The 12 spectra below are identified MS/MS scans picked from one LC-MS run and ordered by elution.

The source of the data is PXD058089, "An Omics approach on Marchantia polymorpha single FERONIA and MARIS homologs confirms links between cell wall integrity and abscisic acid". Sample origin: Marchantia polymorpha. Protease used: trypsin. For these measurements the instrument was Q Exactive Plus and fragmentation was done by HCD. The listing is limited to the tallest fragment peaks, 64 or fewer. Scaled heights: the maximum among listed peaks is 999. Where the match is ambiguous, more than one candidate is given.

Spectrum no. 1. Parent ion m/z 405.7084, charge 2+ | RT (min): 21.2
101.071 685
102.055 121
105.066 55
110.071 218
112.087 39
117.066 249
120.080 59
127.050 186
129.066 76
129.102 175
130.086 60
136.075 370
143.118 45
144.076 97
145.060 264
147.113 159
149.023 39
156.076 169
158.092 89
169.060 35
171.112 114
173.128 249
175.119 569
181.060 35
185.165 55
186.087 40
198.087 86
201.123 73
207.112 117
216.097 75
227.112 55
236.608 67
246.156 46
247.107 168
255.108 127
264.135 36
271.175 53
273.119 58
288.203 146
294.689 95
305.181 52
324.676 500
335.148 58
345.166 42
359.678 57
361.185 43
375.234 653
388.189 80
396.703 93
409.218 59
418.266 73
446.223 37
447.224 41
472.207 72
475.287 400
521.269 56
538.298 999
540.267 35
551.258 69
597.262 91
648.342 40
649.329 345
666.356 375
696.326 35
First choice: GSQYSIR 99%
Modified residues: none
Calculated monoisotopic mass: 809.4032 Da
Taxon: Marchantia polymorpha
Annotation:
101.071 685 Imm-Q
102.055 121 ?
105.066 55 ?
110.071 218 ?
112.087 39 Imm-R-NH3
117.066 249 a2
120.080 59 ?
127.050 186 b2-H2O
129.066 76 ?
129.102 175 ?
130.086 60 ?
136.075 370 Imm-Y
143.118 45 ?
144.076 97 ?
145.060 264 b2
147.113 159 ?
149.023 39 ?
156.076 169 ?
158.092 89 y1-NH3
169.060 35 ?
171.112 114 ?
173.128 249 SI-CO internal
175.119 569 y1
181.060 35 ?
185.165 55 ?
186.087 40 ?
198.087 86 SQ-H2O internal
201.123 73 SI internal
207.112 117 ?
216.097 75 SQ internal
227.112 55 ?
236.608 67 ?
246.156 46 ?
247.107 168 ?
255.108 127 b3-H2O
264.135 36 ?
271.175 53 y2-NH3
273.119 58 b3
288.203 146 y2
294.689 95 ?
305.181 52 ?
324.676 500 y5-H2O++
335.148 58 ?
345.166 42 ?
359.678 57 ?
361.185 43 ?
375.234 653 y3
388.189 80 ?
396.703 93 parent-H2O++
409.218 59 ?
418.266 73 ?
446.223 37 ?
447.224 41 ?
472.207 72 ?
475.287 400 ?
521.269 56 y4-NH3
538.298 999 y4
540.267 35 ?
551.258 69 ?
597.262 91 ?
648.342 40 y5-H2O
649.329 345 y5-NH3
666.356 375 y5
696.326 35 ?

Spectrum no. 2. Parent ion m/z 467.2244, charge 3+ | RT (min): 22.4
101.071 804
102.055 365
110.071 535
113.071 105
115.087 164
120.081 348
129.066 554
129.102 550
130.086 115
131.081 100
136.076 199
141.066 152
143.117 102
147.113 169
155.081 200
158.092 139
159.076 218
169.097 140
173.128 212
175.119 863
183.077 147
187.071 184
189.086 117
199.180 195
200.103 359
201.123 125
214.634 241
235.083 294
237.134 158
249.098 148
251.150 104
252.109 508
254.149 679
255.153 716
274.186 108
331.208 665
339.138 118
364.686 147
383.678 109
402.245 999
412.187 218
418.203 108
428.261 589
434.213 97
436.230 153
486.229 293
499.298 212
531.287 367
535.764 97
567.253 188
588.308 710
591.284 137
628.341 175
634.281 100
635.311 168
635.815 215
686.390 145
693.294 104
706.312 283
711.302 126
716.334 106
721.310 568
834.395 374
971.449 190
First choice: NHSLDSGTGEAGVR 99%
Modified residues: none
Calculated monoisotopic mass: 1398.6488 Da
Annotation:
101.071 804 ?
102.055 365 Imm-E
110.071 535 Imm-H
113.071 105 ?
115.087 164 ?
120.081 348 ?
129.066 554 ?
129.102 550 ?
130.086 115 ?
131.081 100 ?
136.076 199 ?
141.066 152 ?
143.117 102 ?
147.113 169 ?
155.081 200 ?
158.092 139 y1-NH3
159.076 218 ?
169.097 140 ?
173.128 212 ?
175.119 863 y1
183.077 147 ?
187.071 184 ?
189.086 117 ?
199.180 195 ?
200.103 359 ?
201.123 125 ?
214.634 241 ?
235.083 294 b2-NH3
237.134 158 ?
249.098 148 ?
251.150 104 ?
252.109 508 b2
254.149 679 ?
255.153 716 ?
274.186 108 y2
331.208 665 y3
339.138 118 b3
364.686 147 y8-H2O++
383.678 109 ?
402.245 999 y4
412.187 218 ?
418.203 108 ?
428.261 589 ?
434.213 97 b4-H2O
436.230 153 ?
486.229 293 ?
499.298 212 ?
531.287 367 y5
535.764 97 ?
567.253 188 b5
588.308 710 y6
591.284 137 ?
628.341 175 ?
634.281 100 ?
635.311 168 ?
635.815 215 ?
686.390 145 ?
693.294 104 b7-H2O
706.312 283 ?
711.302 126 b7
716.334 106 ?
721.310 568 ?
834.395 374 ?
971.449 190 ?
Further peaks fit a co-eluting peptide: GAAQVHISSENER/3 at m/z 466.56, with 129.066 (b2) | 200.103 (b3) | 418.203 (y3) | 634.281 (y5) | 721.310 (y6) | 834.395 (y7) | 971.449 (y8)

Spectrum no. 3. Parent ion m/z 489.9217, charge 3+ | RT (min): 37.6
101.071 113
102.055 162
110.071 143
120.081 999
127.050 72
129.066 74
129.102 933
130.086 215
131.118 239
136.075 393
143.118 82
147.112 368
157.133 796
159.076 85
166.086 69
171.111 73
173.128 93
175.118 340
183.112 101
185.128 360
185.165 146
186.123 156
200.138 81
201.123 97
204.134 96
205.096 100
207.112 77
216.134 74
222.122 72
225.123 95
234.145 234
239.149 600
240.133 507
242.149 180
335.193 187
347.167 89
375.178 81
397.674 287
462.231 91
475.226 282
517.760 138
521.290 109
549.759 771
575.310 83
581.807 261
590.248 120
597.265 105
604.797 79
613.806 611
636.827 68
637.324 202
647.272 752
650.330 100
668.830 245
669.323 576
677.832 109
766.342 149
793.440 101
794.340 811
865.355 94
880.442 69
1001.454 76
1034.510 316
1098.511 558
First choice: IQKPGFM[Oxidation]ESVTSK 99%
Modified residues: oxidation on M7
Calculated monoisotopic mass: 1466.7439 Da
Taxon: Marchantia polymorpha
Annotation:
101.071 113 Imm-Q
102.055 162 Imm-E
110.071 143 ?
120.081 999 Imm-F
127.050 72 ?
129.066 74 ?
129.102 933 y1-H2O
130.086 215 y1-NH3
131.118 239 ?
136.075 393 ?
143.118 82 ?
147.112 368 y1
157.133 796 ?
159.076 85 ?
166.086 69 ?
171.111 73 ?
173.128 93 ?
175.118 340 ?
183.112 101 ?
185.128 360 ?
185.165 146 ?
186.123 156 ?
200.138 81 ?
201.123 97 ?
204.134 96 ?
205.096 100 ?
207.112 77 ?
216.134 74 y2-H2O
222.122 72 ?
225.123 95 b2-NH3
234.145 234 y2
239.149 600 ?
240.133 507 ?
242.149 180 b2
335.193 187 y3
347.167 89 ?
375.178 81 ?
397.674 287 ?
462.231 91 ?
475.226 282 ?
517.760 138 b9++
521.290 109 y5
549.759 771 y10++
575.310 83 ?
581.807 261 y11-CH4SO++
590.248 120 ?
597.265 105 ?
604.797 79 y11-H2O++
613.806 611 y11++
636.827 68 ?
637.324 202 ?
647.272 752 ?
650.330 100 y6
668.830 245 y12-H2O++
669.323 576 y12-NH3++
677.832 109 y12++
766.342 149 ?
793.440 101 ?
794.340 811 ?
865.355 94 ?
880.442 69 y8-CH4SO
1001.454 76 y9
1034.510 316 b9
1098.511 558 y10
Further peaks fit a co-eluting peptide: ALFGDQGDR/2 at m/z 489.74, with 175.118 (y1) | 185.128 (b2) | 347.167 (y3) | 475.226 (y4) | 590.248 (y5) | 647.272 (y6) | 794.340 (y7)

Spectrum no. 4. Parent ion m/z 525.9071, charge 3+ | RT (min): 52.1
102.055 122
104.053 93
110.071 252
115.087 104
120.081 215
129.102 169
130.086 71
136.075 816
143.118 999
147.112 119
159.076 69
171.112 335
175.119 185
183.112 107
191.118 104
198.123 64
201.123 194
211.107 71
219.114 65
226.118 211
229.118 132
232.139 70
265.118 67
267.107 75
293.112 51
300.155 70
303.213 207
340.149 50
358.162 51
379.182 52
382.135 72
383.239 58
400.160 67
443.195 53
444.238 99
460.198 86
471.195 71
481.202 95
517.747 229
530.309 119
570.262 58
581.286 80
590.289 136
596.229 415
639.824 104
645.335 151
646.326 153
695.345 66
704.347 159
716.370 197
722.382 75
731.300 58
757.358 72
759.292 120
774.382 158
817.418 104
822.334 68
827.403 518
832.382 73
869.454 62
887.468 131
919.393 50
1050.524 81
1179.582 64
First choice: HEDVDYTADFHVK 99%
Modified residues: none
Calculated monoisotopic mass: 1574.7001 Da
Annotation:
102.055 122 Imm-E
104.053 93 ?
110.071 252 Imm-H
115.087 104 ?
120.081 215 Imm-F
129.102 169 y1-H2O
130.086 71 y1-NH3
136.075 816 Imm-Y
143.118 999 ?
147.112 119 y1
159.076 69 ?
171.112 335 ?
175.119 185 ?
183.112 107 ?
191.118 104 ?
198.123 64 ?
201.123 194 ?
211.107 71 ?
219.114 65 ?
226.118 211 ?
229.118 132 ?
232.139 70 ?
265.118 67 ?
267.107 75 b2
293.112 51 ?
300.155 70 ?
303.213 207 ?
340.149 50 ?
358.162 51 ?
379.182 52 ?
382.135 72 b3
383.239 58 y3
400.160 67 DFH internal
443.195 53 ?
444.238 99 ?
460.198 86 ?
471.195 71 ADFH internal
481.202 95 b4
517.747 229 ?
530.309 119 y4
570.262 58 ?
581.286 80 ?
590.289 136 ?
596.229 415 b5
639.824 104 ?
645.335 151 y5
646.326 153 ?
695.345 66 ?
704.347 159 ?
716.370 197 y6
722.382 75 ?
731.300 58 a6
757.358 72 ?
759.292 120 b6
774.382 158 ?
817.418 104 y7
822.334 68 ?
827.403 518 ?
832.382 73 ?
869.454 62 ?
887.468 131 ?
919.393 50 ?
1050.524 81 ?
1179.582 64 ?
Further peaks fit a co-eluting peptide: GIEVEYLQNNDKR/3 at m/z 526.60, with 171.112 (b2) | 175.119 (y1) | 300.155 (b3) | 303.213 (y2) | 646.326 (y5) | 774.382 (y6) | 887.468 (y7) | 1050.524 (y8)

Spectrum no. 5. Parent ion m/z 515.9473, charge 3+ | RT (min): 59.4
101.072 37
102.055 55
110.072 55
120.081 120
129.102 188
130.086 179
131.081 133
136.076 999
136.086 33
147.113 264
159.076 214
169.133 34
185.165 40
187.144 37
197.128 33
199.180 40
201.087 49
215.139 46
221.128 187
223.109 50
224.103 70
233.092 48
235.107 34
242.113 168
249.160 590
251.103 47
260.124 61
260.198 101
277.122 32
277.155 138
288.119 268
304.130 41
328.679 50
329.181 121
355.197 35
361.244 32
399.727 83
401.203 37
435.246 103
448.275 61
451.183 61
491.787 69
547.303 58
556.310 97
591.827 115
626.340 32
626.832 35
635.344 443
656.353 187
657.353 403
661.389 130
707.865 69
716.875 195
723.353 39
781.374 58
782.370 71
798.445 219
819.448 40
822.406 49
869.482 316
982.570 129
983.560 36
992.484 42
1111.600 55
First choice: IYSAEIAHNVSTLK 99%
Modified residues: none
Calculated monoisotopic mass: 1544.8199 Da
Taxon: Marchantia polymorpha
Annotation:
101.072 37 ?
102.055 55 Imm-E
110.072 55 Imm-H
120.081 120 ?
129.102 188 y1-H2O
130.086 179 y1-NH3
131.081 133 SA-CO internal
136.076 999 Imm-Y
136.086 33 ?
147.113 264 y1
159.076 214 SA internal
169.133 34 ?
185.165 40 ?
187.144 37 TL-CO internal
197.128 33 TL-H2O internal
199.180 40 ?
201.087 49 AE internal
215.139 46 TL internal
221.128 187 ?
223.109 50 YS-CO internal
224.103 70 ?
233.092 48 YS-H2O internal
235.107 34 ?
242.113 168 ?
249.160 590 a2
251.103 47 YS internal
260.124 61 ?
260.198 101 y2
277.122 32 ?
277.155 138 b2
288.119 268 SAE internal
304.130 41 ?
328.679 50 ?
329.181 121 ?
355.197 35 ?
361.244 32 y3
399.727 83 y7++
401.203 37 SAEI internal
435.246 103 y8++
448.275 61 y4
451.183 61 YSAE internal
491.787 69 y9++
547.303 58 y10-H2O++
556.310 97 y10++
591.827 115 y11++
626.340 32 y12-H2O++
626.832 35 y12-NH3++
635.344 443 y12++
656.353 187 ?
657.353 403 ?
661.389 130 y6
707.865 69 y13-H2O++
716.875 195 y13++
723.353 39 ?
781.374 58 ?
782.370 71 ?
798.445 219 y7
819.448 40 ?
822.406 49 ?
869.482 316 y8
982.570 129 y9
983.560 36 ?
992.484 42 ?
1111.600 55 y10

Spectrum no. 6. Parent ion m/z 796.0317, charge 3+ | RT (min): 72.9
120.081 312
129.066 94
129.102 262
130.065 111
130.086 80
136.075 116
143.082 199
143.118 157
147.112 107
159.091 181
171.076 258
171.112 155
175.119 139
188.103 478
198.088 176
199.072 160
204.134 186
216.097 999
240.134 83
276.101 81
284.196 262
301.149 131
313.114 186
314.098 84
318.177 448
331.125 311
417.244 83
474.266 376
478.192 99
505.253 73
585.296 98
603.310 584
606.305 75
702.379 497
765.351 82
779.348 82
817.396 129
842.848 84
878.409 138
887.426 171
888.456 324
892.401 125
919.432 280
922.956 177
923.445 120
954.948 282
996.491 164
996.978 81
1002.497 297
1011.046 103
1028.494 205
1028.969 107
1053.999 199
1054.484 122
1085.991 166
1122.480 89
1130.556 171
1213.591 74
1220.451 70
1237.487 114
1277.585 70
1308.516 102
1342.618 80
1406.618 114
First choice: NTDFAGM[Oxidation]KVEM[Oxidation]GANWVEGVNGK 99%
Modified residues: oxidation on M7 and oxidation on M11
Calculated monoisotopic mass: 2385.0729 Da
Annotation:
120.081 312 Imm-F
129.066 94 AG internal
129.102 262 y1-H2O
130.065 111 ?
130.086 80 y1-NH3
136.075 116 ?
143.082 199 ?
143.118 157 ?
147.112 107 y1
159.091 181 Imm-W
171.076 258 ?
171.112 155 ?
175.119 139 ?
188.103 478 a2
198.088 176 b2-H2O
199.072 160 b2-NH3
204.134 186 y2
216.097 999 b2
240.134 83 ?
276.101 81 AGM[Oxidation] internal
284.196 262 ?
301.149 131 y3-NH3
313.114 186 b3-H2O
314.098 84 b3-NH3
318.177 448 y3
331.125 311 b3
417.244 83 y4
474.266 376 y5
478.192 99 b4
505.253 73 ?
585.296 98 y6-H2O
603.310 584 y6
606.305 75 ?
702.379 497 y7
765.351 82 ?
779.348 82 ?
817.396 129 y15++
842.848 84 b15++
878.409 138 ?
887.426 171 y17-CH4SO++
888.456 324 y8
892.401 125 b16++
919.432 280 y17++
922.956 177 y18-CH4SO++
923.445 120 ?
954.948 282 y18++
996.491 164 ?
996.978 81 ?
1002.497 297 y9
1011.046 103 ?
1028.494 205 y19++
1028.969 107 ?
1053.999 199 y20-CH4SO++
1054.484 122 ?
1085.991 166 y20++
1122.480 89 ?
1130.556 171 y11
1213.591 74 y12-CH4SO
1220.451 70 ?
1237.487 114 ?
1277.585 70 y12
1308.516 102 ?
1342.618 80 ?
1406.618 114 y13

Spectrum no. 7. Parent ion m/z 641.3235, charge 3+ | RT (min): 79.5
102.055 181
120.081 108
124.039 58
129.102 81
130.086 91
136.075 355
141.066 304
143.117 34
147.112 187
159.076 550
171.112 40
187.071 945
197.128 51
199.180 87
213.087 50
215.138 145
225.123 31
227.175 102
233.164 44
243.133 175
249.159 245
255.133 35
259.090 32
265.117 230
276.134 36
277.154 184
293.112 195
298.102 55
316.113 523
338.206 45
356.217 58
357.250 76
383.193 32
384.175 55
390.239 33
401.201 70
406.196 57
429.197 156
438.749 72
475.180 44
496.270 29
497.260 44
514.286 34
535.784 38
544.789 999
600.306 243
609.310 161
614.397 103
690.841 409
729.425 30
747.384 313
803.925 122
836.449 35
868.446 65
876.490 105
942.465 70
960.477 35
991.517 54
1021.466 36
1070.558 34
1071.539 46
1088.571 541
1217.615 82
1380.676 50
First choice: GEELLYEPDFDRTPLK 99%
Modified residues: none
Calculated monoisotopic mass: 1920.9469 Da
Taxon: Marchantia polymorpha
Annotation:
102.055 181 Imm-E
120.081 108 Imm-F
124.039 58 ?
129.102 81 y1-H2O
130.086 91 y1-NH3
136.075 355 Imm-Y
141.066 304 ?
143.117 34 ?
147.112 187 y1
159.076 550 a2
171.112 40 ?
187.071 945 b2
197.128 51 ?
199.180 87 LL-CO internal
213.087 50 PD internal
215.138 145 EL-CO internal
225.123 31 EL-H2O internal
227.175 102 LL internal
233.164 44 ?
243.133 175 EL internal
249.159 245 LY-CO internal
255.133 35 ?
259.090 32 EE internal
265.117 230 YE-CO internal
276.134 36 ?
277.154 184 LY internal
293.112 195 YE internal
298.102 55 b3-H2O
316.113 523 b3
338.206 45 ELL-H2O internal
356.217 58 ELL internal
357.250 76 y3
383.193 32 ?
384.175 55 ?
390.239 33 LLY internal
401.201 70 a4
406.196 57 LYE internal
429.197 156 b4
438.749 72 y7++
475.180 44 PDFD internal
496.270 29 ?
497.260 44 ?
514.286 34 ?
535.784 38 y9-H2O++
544.789 999 y9++
600.306 243 y10-H2O++
609.310 161 y10++
614.397 103 y5
690.841 409 y11++
729.425 30 y6
747.384 313 y12++
803.925 122 y13++
836.449 35 ?
868.446 65 y14++
876.490 105 y7
942.465 70 ?
960.477 35 ?
991.517 54 y8
1021.466 36 ?
1070.558 34 y9-H2O
1071.539 46 y9-NH3
1088.571 541 y9
1217.615 82 y10
1380.676 50 y11

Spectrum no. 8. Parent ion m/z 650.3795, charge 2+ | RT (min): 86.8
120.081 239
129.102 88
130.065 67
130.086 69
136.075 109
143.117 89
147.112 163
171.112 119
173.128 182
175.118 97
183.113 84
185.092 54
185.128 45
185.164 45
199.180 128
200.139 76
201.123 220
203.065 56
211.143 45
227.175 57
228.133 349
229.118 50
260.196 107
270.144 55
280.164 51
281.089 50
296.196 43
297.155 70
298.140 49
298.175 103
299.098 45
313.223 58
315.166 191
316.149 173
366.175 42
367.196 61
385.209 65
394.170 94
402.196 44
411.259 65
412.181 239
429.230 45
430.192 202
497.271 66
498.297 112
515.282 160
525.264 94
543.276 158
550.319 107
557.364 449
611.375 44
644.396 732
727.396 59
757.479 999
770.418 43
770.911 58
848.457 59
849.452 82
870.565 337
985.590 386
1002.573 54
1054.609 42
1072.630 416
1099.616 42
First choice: GGLSDIISPSLLK 99%
Modified residues: none
Calculated monoisotopic mass: 1298.7446 Da
Taxon: Marchantia polymorpha
Annotation:
120.081 239 ?
129.102 88 y1-H2O
130.065 67 ?
130.086 69 y1-NH3
136.075 109 ?
143.117 89 GL-CO internal
147.112 163 y1
171.112 119 GL internal
173.128 182 LS-CO internal
175.118 97 ?
183.113 84 LS-H2O internal
185.092 54 SP internal
185.128 45 ?
185.164 45 ?
199.180 128 II-CO internal
200.139 76 a3
201.123 220 LS internal
203.065 56 SD internal
211.143 45 ?
227.175 57 II internal
228.133 349 b3
229.118 50 DI internal
260.196 107 y2
270.144 55 ?
280.164 51 ISP-H2O internal
281.089 50 ?
296.196 43 ?
297.155 70 b4-H2O
298.140 49 LSD-H2O internal
298.175 103 ISP internal
299.098 45 ?
313.223 58 ?
315.166 191 b4
316.149 173 LSD internal
366.175 42 ?
367.196 61 ?
385.209 65 ISPS internal
394.170 94 ?
402.196 44 a5
411.259 65 IISP internal
412.181 239 b5-H2O
429.230 45 LSDI internal
430.192 202 b5
497.271 66 ?
498.297 112 ?
515.282 160 a6
525.264 94 b6-H2O
543.276 158 b6
550.319 107 ?
557.364 449 y5
611.375 44 ?
644.396 732 y6
727.396 59 ?
757.479 999 y7
770.418 43 ?
770.911 58 ?
848.457 59 ?
849.452 82 ?
870.565 337 y8
985.590 386 y9
1002.573 54 ?
1054.609 42 y10-H2O
1072.630 416 y10
1099.616 42 ?

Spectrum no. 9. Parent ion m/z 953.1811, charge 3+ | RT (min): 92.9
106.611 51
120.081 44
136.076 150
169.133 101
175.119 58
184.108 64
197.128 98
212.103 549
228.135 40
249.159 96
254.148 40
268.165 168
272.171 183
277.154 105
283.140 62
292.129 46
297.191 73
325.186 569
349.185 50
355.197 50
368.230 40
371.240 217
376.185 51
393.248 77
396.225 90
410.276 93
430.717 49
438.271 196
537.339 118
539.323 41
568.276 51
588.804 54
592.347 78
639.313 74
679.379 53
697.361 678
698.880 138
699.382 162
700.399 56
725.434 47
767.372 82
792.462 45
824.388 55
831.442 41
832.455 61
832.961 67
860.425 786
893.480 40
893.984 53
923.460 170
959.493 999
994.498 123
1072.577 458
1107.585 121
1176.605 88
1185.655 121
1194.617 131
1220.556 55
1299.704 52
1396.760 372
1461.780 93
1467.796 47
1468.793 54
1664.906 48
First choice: YLYGAAQGVALSPVAPNLIVYPNDVPR 99%
Modified residues: none
Calculated monoisotopic mass: 2856.5174 Da
Annotation:
106.611 51 ?
120.081 44 ?
136.076 150 Imm-Y
169.133 101 PV-CO internal
175.119 58 y1
184.108 64 PN-CO internal
197.128 98 PV internal
212.103 549 PN internal
228.135 40 NL internal
249.159 96 a2
254.148 40 ?
268.165 168 PVA internal
272.171 183 y2
277.154 105 b2
283.140 62 APN internal
292.129 46 YGA internal
297.191 73 ?
325.186 569 PNL internal
349.185 50 y6++
355.197 50 SPVA internal
368.230 40 ?
371.240 217 y3
376.185 51 ?
393.248 77 ?
396.225 90 APNL internal
410.276 93 ?
430.717 49 y7++
438.271 196 PNLI internal
537.339 118 PNLIV internal
539.323 41 ?
568.276 51 b5
588.804 54 ?
592.347 78 PVAPNL internal
639.313 74 b6
679.379 53 ?
697.361 678 y6
698.880 138 y12++
699.382 162 y12++ iso1
700.399 56 PNLIVY internal
725.434 47 ?
767.372 82 b7
792.462 45 ?
824.388 55 b8
831.442 41 ?
832.455 61 y15++
832.961 67 y15++ iso1
860.425 786 y7
893.480 40 ?
893.984 53 ?
923.460 170 b9
959.493 999 y8
994.498 123 b10
1072.577 458 y9
1107.585 121 b11
1176.605 88 b12-H2O
1185.655 121 y10
1194.617 131 b12
1220.556 55 ?
1299.704 52 y11
1396.760 372 y12
1461.780 93 b15
1467.796 47 y13
1468.793 54 y13 iso1
1664.906 48 ?

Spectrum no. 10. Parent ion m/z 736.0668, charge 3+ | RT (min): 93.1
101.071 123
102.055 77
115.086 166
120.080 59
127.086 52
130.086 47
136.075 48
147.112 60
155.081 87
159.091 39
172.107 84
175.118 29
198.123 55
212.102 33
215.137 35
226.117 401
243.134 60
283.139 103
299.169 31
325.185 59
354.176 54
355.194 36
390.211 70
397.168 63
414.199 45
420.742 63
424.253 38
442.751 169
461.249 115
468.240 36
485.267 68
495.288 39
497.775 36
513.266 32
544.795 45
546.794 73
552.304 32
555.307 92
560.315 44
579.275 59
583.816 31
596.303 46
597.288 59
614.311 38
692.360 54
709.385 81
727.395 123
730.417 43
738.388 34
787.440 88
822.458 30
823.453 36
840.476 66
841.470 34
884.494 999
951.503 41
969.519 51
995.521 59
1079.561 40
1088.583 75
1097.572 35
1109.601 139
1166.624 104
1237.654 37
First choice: QGLDVTLLEAGPQPGGLVAGWK 99%
Modified residues: none
Calculated monoisotopic mass: 2205.1794 Da
Annotation:
101.071 123 a1
102.055 77 Imm-E
115.086 166 ?
120.080 59 ?
127.086 52 GP-CO internal
130.086 47 y1-NH3
136.075 48 ?
147.112 60 y1
155.081 87 GP internal
159.091 39 Imm-W
172.107 84 ?
175.118 29 ?
198.123 55 PQ-CO internal
212.102 33 PGG internal
215.137 35 TL internal
226.117 401 PQ internal
243.134 60 LE internal
283.139 103 GPQ internal
299.169 31 b3
325.185 59 PGGL internal
354.176 54 AGPQ internal
355.194 36 ?
390.211 70 y3
397.168 63 b4-NH3
414.199 45 b4
420.742 63 ?
424.253 38 PGGLV internal
442.751 169 y9++
461.249 115 y4
468.240 36 ?
485.267 68 a5
495.288 39 PGGLVA internal
497.775 36 ?
513.266 32 b5
544.795 45 ?
546.794 73 y11-NH3++
552.304 32 ?
555.307 92 y11++
560.315 44 y5
579.275 59 ?
583.816 31 y12++
596.303 46 b6-H2O
597.288 59 b6-NH3
614.311 38 b6
692.360 54 ?
709.385 81 b7-H2O
727.395 123 b7
730.417 43 y7
738.388 34 ?
787.440 88 y8
822.458 30 ?
823.453 36 b8-NH3
840.476 66 b8
841.470 34 ?
884.494 999 y9
951.503 41 b9-H2O
969.519 51 b9
995.521 59 y10-NH3
1079.561 40 b11-H2O
1088.583 75 ?
1097.572 35 b11
1109.601 139 y11
1166.624 104 y12
1237.654 37 y13

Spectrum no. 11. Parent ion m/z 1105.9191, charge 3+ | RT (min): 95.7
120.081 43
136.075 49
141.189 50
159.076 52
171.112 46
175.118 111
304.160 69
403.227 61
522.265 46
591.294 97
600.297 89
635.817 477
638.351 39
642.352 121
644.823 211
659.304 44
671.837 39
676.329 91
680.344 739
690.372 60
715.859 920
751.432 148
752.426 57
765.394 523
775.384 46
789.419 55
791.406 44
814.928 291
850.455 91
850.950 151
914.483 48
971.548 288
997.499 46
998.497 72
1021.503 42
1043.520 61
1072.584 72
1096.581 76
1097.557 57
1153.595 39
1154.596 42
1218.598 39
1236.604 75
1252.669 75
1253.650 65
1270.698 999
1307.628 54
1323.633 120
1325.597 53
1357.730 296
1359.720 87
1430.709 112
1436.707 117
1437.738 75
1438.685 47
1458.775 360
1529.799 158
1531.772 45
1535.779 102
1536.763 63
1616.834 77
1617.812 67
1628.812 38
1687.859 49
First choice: IPTPQTIYESSAAAVVASATSPTTPLASTVVER 98%
Modified residues: none
Calculated monoisotopic mass: 3314.7246 Da
Annotation:
120.081 43 ?
136.075 49 Imm-Y
141.189 50 ?
159.076 52 ?
171.112 46 ?
175.118 111 y1
304.160 69 y2
403.227 61 y3
522.265 46 ?
591.294 97 ?
600.297 89 ?
635.817 477 ?
638.351 39 b6
642.352 121 ?
644.823 211 ?
659.304 44 ?
671.837 39 ?
676.329 91 ?
680.344 739 ?
690.372 60 y6
715.859 920 ?
751.432 148 b7
752.426 57 ?
765.394 523 ?
775.384 46 ?
789.419 55 ?
791.406 44 ?
814.928 291 ?
850.455 91 ?
850.950 151 ?
914.483 48 b8
971.548 288 y9
997.499 46 ?
998.497 72 ?
1021.503 42 ?
1043.520 61 ?
1072.584 72 y10
1096.581 76 ?
1097.557 57 ?
1153.595 39 ?
1154.596 42 ?
1218.598 39 ?
1236.604 75 ?
1252.669 75 y12-H2O
1253.650 65 y12-NH3
1270.698 999 y12
1307.628 54 ?
1323.633 120 ?
1325.597 53 ?
1357.730 296 y13
1359.720 87 ?
1430.709 112 b14
1436.707 117 ?
1437.738 75 ?
1438.685 47 ?
1458.775 360 y14
1529.799 158 b15
1531.772 45 ?
1535.779 102 ?
1536.763 63 ?
1616.834 77 y16
1617.812 67 ?
1628.812 38 ?
1687.859 49 y17

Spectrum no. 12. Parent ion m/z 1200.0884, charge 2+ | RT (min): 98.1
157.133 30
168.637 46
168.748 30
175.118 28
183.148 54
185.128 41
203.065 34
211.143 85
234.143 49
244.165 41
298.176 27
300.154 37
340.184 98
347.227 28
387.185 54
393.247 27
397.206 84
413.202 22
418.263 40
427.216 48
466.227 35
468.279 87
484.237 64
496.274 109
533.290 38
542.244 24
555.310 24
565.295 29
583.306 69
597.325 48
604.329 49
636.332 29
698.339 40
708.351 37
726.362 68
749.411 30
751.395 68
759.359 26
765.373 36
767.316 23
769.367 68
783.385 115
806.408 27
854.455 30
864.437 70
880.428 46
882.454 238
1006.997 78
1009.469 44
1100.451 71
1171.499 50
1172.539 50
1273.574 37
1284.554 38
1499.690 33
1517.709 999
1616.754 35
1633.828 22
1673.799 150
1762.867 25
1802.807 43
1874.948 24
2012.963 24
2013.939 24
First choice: ALDSPLEGVPFTYEEFADALSK 99%
Modified residues: none
Calculated monoisotopic mass: 2398.1580 Da
Annotation:
157.133 30 a2
168.637 46 ?
168.748 30 ?
175.118 28 ?
183.148 54 PL-CO internal
185.128 41 b2
203.065 34 DS internal
211.143 85 PL internal
234.143 49 y2
244.165 41 ?
298.176 27 SPL internal
300.154 37 b3
340.184 98 PLE internal
347.227 28 y3
387.185 54 b4
393.247 27 ?
397.206 84 PLEG internal
413.202 22 LDSP internal
418.263 40 y4
427.216 48 SPLE internal
466.227 35 b5-H2O
468.279 87 ?
484.237 64 b5
496.274 109 PLEGV internal
533.290 38 y5
542.244 24 ?
555.310 24 ?
565.295 29 ?
583.306 69 ?
597.325 48 b6
604.329 49 y6
636.332 29 ?
698.339 40 ?
708.351 37 b7-H2O
726.362 68 b7
749.411 30 ?
751.395 68 y7
759.359 26 y13++
765.373 36 b8-H2O
767.316 23 PFTYEE internal
769.367 68 ?
783.385 115 b8
806.408 27 ?
854.455 30 a9
864.437 70 b9-H2O
880.428 46 y8
882.454 238 b9
1006.997 78 y18++
1009.469 44 y9
1100.451 71 ?
1171.499 50 ?
1172.539 50 y10
1273.574 37 ?
1284.554 38 ?
1499.690 33 y13-H2O
1517.709 999 y13
1616.754 35 ?
1633.828 22 ?
1673.799 150 y15
1762.867 25 ?
1802.807 43 ?
1874.948 24 ?
2012.963 24 y18
2013.939 24 ?